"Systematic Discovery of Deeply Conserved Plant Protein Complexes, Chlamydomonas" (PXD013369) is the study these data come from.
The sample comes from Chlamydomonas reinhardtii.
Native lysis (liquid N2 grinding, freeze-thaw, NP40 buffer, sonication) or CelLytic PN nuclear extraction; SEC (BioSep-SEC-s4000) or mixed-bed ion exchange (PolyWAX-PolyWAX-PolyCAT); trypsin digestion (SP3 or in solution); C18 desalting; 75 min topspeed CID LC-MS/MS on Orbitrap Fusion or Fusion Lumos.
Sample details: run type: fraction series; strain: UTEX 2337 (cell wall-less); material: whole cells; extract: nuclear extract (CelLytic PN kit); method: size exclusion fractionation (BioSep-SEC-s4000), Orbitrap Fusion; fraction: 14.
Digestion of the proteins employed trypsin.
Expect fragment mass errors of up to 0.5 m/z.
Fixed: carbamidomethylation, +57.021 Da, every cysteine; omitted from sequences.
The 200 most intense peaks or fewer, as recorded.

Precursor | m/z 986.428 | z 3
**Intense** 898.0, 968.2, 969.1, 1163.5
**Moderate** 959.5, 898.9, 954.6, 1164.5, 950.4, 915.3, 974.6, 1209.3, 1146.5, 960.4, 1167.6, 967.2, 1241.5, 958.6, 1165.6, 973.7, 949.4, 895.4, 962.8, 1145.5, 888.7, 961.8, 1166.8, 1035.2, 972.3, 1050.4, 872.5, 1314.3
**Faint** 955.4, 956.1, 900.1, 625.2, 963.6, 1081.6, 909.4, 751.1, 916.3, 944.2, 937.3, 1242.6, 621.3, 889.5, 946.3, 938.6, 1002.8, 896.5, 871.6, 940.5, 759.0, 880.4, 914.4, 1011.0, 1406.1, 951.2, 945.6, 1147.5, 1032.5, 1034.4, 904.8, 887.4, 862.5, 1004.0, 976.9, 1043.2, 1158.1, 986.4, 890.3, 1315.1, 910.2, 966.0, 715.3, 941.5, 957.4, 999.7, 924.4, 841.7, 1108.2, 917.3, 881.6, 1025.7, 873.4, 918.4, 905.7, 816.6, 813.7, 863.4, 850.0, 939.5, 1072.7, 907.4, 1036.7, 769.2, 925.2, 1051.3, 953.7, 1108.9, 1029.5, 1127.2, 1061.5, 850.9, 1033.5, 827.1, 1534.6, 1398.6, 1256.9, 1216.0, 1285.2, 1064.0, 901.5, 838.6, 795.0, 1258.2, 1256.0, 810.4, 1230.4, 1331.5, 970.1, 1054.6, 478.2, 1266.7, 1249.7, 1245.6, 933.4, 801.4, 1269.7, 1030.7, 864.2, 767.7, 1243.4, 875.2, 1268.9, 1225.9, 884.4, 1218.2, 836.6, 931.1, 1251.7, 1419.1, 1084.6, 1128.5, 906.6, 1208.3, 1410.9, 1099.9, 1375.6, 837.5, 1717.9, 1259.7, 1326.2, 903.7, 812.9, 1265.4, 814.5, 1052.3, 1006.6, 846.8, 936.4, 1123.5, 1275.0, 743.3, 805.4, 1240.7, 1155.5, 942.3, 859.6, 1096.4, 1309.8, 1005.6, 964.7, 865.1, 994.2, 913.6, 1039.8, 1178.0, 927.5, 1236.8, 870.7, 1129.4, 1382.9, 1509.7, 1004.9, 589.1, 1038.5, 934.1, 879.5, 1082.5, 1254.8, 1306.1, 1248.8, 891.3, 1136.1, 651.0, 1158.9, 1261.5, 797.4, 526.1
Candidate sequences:
- NDTPLSDFCLPANDGVCWGNVFDDTK (good)
Modified residues: only the fixed ones
Share of listed intensity explained: 24%
Bond coverage: 8 of 25
Neutral mass: 2956.262 Da
Order not fixed by the main ion series: N1-L5, S6-C9, P11-A12, N13-V16, G19-V21, F22-K26
Assignments:
625.2 y5
895.4 y8
896.5 y8+i
898.0 y16^2
954.6 y17^2
1050.4 b9
1051.3 b9+i
1081.6 y9
1082.5 y9+i
1146.5 b10-17
1147.5 b10-17+i
1163.5 b10
1164.5 b10+i
1209.3 y21^2
1241.5 y10
1331.5 b12